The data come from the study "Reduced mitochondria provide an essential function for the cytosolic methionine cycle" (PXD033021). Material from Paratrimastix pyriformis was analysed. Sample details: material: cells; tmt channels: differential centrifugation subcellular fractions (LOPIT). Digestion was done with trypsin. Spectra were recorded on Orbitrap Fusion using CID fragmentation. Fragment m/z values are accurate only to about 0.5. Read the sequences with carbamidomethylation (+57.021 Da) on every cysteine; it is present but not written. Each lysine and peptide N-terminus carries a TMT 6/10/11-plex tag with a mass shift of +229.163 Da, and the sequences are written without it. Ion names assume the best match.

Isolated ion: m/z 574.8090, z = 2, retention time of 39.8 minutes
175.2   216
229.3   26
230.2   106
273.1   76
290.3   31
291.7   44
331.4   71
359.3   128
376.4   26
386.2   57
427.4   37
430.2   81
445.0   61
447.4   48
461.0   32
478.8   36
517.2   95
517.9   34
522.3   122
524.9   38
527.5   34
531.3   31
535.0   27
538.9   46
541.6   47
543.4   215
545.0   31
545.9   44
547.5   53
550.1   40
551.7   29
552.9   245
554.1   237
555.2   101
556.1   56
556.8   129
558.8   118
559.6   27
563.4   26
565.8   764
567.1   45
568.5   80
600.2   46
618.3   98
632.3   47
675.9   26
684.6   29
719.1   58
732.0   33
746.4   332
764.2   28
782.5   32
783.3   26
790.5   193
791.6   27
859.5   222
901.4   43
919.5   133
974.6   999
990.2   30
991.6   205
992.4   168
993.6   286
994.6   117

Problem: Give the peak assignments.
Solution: y1 175.2 | y2-NH3 273.1 | y2 290.3 | b1 359.3 | y3-NH3 386.2 | b2 430.2 | b3 517.2 | y4 531.3 | precursor-H2O^2+ 565.8 | b4-H2O 600.2 | b4 618.3 | y5 632.3 | b5 746.4 | y7 790.5 | y7 isotope 791.6 | b6 859.5 | b7 974.6

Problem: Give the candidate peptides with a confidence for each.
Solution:
1. EASTQIDR (0.99)

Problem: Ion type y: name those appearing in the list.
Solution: y1, y2, y4, y5 and y7.

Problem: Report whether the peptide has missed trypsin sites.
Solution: None.

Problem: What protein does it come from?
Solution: COMM domain-containing protein 3 (PAPYR_2186, A0ABQ8UVI6), residues 80 to 87.

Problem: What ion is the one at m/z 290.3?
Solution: The annotation at m/z 290.3 is y2, which stands for the last 2 residues (DR), charge 1+.